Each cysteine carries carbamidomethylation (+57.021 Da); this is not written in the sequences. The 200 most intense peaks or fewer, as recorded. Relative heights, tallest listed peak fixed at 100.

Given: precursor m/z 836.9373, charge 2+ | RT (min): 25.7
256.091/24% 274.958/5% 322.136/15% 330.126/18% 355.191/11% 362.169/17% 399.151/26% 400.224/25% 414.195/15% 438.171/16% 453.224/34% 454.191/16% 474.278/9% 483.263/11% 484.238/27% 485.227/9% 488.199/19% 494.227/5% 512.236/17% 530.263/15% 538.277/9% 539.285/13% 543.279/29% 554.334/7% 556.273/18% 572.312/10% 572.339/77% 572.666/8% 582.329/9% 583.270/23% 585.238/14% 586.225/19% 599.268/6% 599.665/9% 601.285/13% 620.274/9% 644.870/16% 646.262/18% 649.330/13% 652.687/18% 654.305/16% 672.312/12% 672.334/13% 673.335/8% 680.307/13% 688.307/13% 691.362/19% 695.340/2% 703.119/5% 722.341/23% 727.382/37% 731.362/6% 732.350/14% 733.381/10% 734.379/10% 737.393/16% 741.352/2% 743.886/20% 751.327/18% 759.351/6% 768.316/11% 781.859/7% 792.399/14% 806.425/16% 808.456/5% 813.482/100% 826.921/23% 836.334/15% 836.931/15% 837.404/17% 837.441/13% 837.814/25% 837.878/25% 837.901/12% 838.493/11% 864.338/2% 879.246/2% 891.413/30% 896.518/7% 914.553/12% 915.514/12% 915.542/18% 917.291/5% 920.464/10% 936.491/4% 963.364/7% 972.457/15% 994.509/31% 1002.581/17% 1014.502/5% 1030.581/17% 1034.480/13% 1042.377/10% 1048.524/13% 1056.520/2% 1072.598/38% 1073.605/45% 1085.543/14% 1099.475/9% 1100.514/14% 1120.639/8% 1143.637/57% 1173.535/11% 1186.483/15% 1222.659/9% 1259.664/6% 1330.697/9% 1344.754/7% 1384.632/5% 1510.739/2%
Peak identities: 572.339 y5, 813.482 y8, 1072.598 y11, 1143.637 y12, 330.126 b3, 601.285 b6, 672.312 b7, 759.351 b8, 554.334 y5-H2O, 896.518 y9-H2O, 399.151 b4-H2O, 512.236 b5-H2O, 583.270 b6-H2O, 654.305 b7-H2O, 1073.605 y11 iso1
Likeliest peptide: EAESLAASTGALPSLQK [0.90]
Molecular formula: C71H121N19O27
Calculated mass: 1671.8679 Da
Mass error: -4.7 ppm
Explained intensity: 27%
Cleavages seen: 7 of 16
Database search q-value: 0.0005
Order not shown by the fragments: E1-E3, S4-L5, G10-L12, P13-K17

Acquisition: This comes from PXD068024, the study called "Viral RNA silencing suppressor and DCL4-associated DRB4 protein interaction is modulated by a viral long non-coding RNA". Sample from Nicotiana benthamiana. Sample details: material: leaf; treatment: TurboID-EYFP-p14 (bait); extract: streptavidin enrichment of biotinylated proteins; dose: 200 µM biotin; time: 40 h post-infiltration plus 6 h biotin; method: timsTOF Pro 2, DDA. Peptides were generated by digestion with trypsin.